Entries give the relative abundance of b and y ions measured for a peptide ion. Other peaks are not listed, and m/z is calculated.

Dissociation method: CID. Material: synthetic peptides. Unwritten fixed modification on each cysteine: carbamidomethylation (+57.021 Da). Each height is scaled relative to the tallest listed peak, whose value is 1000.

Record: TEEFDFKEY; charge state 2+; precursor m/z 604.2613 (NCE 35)
- 182.081 | 150 (y1)
- 231.098 | 370 (b2)
- 293.647 | 30 (y4(2+))
- 311.124 | 80 (y2)
- 351.161 | 20 (y5(2+))
- 360.140 | 210 (b3)
- 424.695 | 10 (y6(2+))
- 439.219 | 290 (y3)
- 449.203 | 50 (b7(2+))
- 489.216 | 50 (y7(2+))
- 507.209 | 130 (b4)
- 513.724 | 1000 (b8(2+))
- 553.737 | 30 (y8(2+))
- 586.287 | 780 (y4)
- 622.235 | 120 (b5)
- 701.314 | 330 (y5)
- 769.304 | 180 (b6)
- 848.383 | 470 (y6)
- 897.399 | 170 (b7)
- 977.425 | 850 (y7)
- 1026.442 | 460 (b8)

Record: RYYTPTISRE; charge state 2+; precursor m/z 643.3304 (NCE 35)
- 303.166 | 65 (y5(2+))
- 304.162 | 22 (y2)
- 320.172 | 33 (b2)
- 341.171 | 11 (b5(2+))
- 351.693 | 54 (y6(2+))
- 391.194 | 54 (y3)
- 402.217 | 33 (y7(2+))
- 448.237 | 11 (b7(2+))
- 483.235 | 87 (b3)
- 483.748 | 22 (y8(2+))
- 491.753 | 22 (b8(2+))
- 504.278 | 76 (y4)
- 565.280 | 76 (y9(2+))
- 569.804 | 1000 (b9(2+))
- 584.283 | 283 (b4)
- 605.325 | 98 (y5)
- 702.378 | 207 (y6)
- 782.383 | 174 (b6)
- 803.426 | 141 (y7)
- 895.467 | 348 (b7)
- 966.489 | 217 (y8)
- 982.499 | 185 (b8)
- 1129.552 | 359 (y9)

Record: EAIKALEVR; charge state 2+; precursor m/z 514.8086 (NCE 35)
- 175.119 | 90 (y1)
- 201.087 | 100 (b2)
- 257.155 | 50 (b5(2+))
- 274.187 | 1000 (y2)
- 313.697 | 20 (b6(2+))
- 314.171 | 60 (b3)
- 358.227 | 150 (y6(2+))
- 403.230 | 120 (y3)
- 414.769 | 220 (y7(2+))
- 442.266 | 100 (b4)
- 450.287 | 180 (y8(2+))
- 516.314 | 30 (y4)
- 587.351 | 880 (y5)
- 626.387 | 40 (b6)
- 715.446 | 360 (y6)
- 755.430 | 330 (b7)
- 828.530 | 50 (y7)
- 854.498 | 20 (b8)

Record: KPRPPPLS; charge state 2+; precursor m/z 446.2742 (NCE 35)
- 226.155 | 23 (b2)
- 288.684 | 23 (b5(2+))
- 316.187 | 35 (y3)
- 337.211 | 244 (b6(2+))
- 382.256 | 151 (b3)
- 393.753 | 1000 (b7(2+))
- 413.239 | 35 (y4)
- 510.292 | 186 (y5)
- 576.362 | 23 (b5)
- 666.393 | 35 (y6)
- 763.446 | 326 (y7)
- 786.498 | 58 (b7)

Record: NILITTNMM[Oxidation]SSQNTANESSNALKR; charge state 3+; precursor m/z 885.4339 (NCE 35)
- 341.218 | 160 (b3)
- 454.302 | 70 (b4)
- 509.767 | 20 (y9(2+))
- 545.286 | 30 (y10(2+))
- 555.350 | 30 (b5)
- 595.810 | 10 (y11(2+))
- 652.831 | 20 (y12(2+))
- 656.398 | 20 (b6)
- 716.861 | 20 (y13(2+))
- 760.377 | 50 (y14(2+))
- 770.441 | 10 (b7)
- 775.442 | 20 (y7)
- 803.893 | 210 (y15(2+))
- 877.410 | 90 (y16(2+))
- 901.481 | 10 (b8)
- 942.931 | 140 (y17(2+))
- 999.952 | 270 (y18(2+))
- 1018.528 | 10 (y9)
- 1048.517 | 20 (b9)
- 1050.476 | 250 (y19(2+))
- 1101.000 | 1000 (y20(2+))
- 1157.542 | 710 (y21(2+))
- 1214.084 | 820 (y22(2+))
- 1270.626 | 40 (y23(2+))

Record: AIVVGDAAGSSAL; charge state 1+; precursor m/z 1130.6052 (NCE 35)
- 440.287 | 24 (b5)
- 505.262 | 24 (y6)
- 555.314 | 48 (b6)
- 576.299 | 71 (y7)
- 626.351 | 190 (b7)
- 691.326 | 48 (y8)
- 697.388 | 476 (b8)
- 748.347 | 238 (y9)
- 754.409 | 428 (b9)
- 841.441 | 857 (b10)
- 847.416 | 357 (y10)
- 928.473 | 452 (b11)
- 946.484 | 238 (y11)
- 999.511 | 1000 (b12)
- 1059.568 | 71 (y12)

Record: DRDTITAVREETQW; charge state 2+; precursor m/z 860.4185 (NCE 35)
- 272.135 | 20 (b2)
- 387.162 | 60 (b3)
- 488.210 | 10 (b4)
- 514.778 | 10 (b9(2+))
- 579.299 | 30 (b10(2+))
- 601.294 | 20 (b5)
- 643.820 | 130 (b11(2+))
- 694.344 | 30 (b12(2+))
- 702.342 | 20 (b6)
- 758.374 | 190 (b13(2+))
- 773.379 | 40 (b7)
- 802.905 | 1000 (y13(2+))
- 848.390 | 20 (y6)
- 872.447 | 40 (b8)
- 947.458 | 20 (y7)
- 1018.495 | 40 (y8)
- 1028.548 | 10 (b9)
- 1119.543 | 60 (y9)
- 1232.627 | 30 (y10)
- 1333.675 | 130 (y11)
- 1448.702 | 40 (y12)

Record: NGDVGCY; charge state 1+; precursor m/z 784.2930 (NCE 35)
- 287.099 | 160 (b3)
- 342.112 | 240 (y2)
- 386.167 | 360 (b4)
- 399.133 | 290 (y3)
- 443.188 | 160 (b5)
- 498.202 | 440 (y4)
- 603.219 | 1000 (b6)
- 613.229 | 60 (y5)
- 670.250 | 110 (y6)

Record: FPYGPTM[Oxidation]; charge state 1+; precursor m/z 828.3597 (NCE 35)
- 245.128 | 30 (b2)
- 267.101 | 170 (y2)
- 364.154 | 760 (y3)
- 408.192 | 270 (b3)
- 421.175 | 1000 (y4)
- 465.213 | 250 (b4)
- 562.266 | 80 (b5)
- 584.238 | 990 (y5)
- 663.314 | 750 (b6)
- 681.291 | 790 (y6)

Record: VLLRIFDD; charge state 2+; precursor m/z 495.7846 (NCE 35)
- 213.160 | 290 (b2)
- 241.676 | 10 (b4(2+))
- 249.072 | 230 (y2)
- 326.244 | 30 (b3)
- 371.752 | 30 (b6(2+))
- 389.708 | 20 (y6(2+))
- 396.140 | 190 (y3)
- 429.266 | 510 (b7(2+))
- 446.250 | 90 (y7(2+))
- 482.345 | 160 (b4)
- 509.224 | 50 (y4)
- 595.429 | 220 (b5)
- 665.325 | 160 (y5)
- 742.497 | 560 (b6)
- 778.409 | 1000 (y6)
- 857.524 | 220 (b7)
- 891.493 | 80 (y7)

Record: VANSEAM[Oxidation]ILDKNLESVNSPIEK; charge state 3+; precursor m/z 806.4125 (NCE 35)
- 243.650 | 20 (y4(2+))
- 276.155 | 40 (y2)
- 372.188 | 20 (b4)
- 389.239 | 20 (y3)
- 486.292 | 370 (y4)
- 501.230 | 60 (b5)
- 501.759 | 40 (y9(2+))
- 558.301 | 50 (y10(2+))
- 572.267 | 50 (b6)
- 573.324 | 340 (y5)
- 594.800 | 50 (b11(2+))
- 615.322 | 30 (y11(2+))
- 651.822 | 410 (b12(2+))
- 679.370 | 80 (y12(2+))
- 687.367 | 1000 (y6)
- 708.364 | 690 (b13(2+))
- 719.303 | 50 (b7)
- 736.883 | 100 (y13(2+))
- 772.885 | 780 (b14(2+))
- 786.436 | 300 (y7)
- 793.425 | 110 (y14(2+))
- 816.401 | 100 (b15(2+))
- 832.387 | 60 (b8)
- 849.967 | 70 (y15(2+))
- 865.935 | 120 (b16(2+))
- 873.468 | 780 (y8)
- 923.485 | 400 (y16(2+))
- 945.471 | 90 (b9)
- 959.004 | 150 (y17(2+))
- 966.473 | 580 (b18(2+))
- 1002.510 | 660 (y9)
- 1014.999 | 80 (b19(2+))
- 1023.525 | 60 (y18(2+))
- 1060.498 | 70 (b10)
- 1067.041 | 30 (y19(2+))
- 1071.541 | 110 (b20(2+))
- 1115.594 | 150 (y10)
- 1124.062 | 160 (y20(2+))
- 1136.062 | 340 (b21(2+))
- 1159.581 | 40 (y21(2+))
- 1188.593 | 40 (b11)
- 1229.637 | 20 (y11)
- 1302.636 | 80 (b12)
- 1415.720 | 40 (b13)
- 1544.762 | 30 (b14)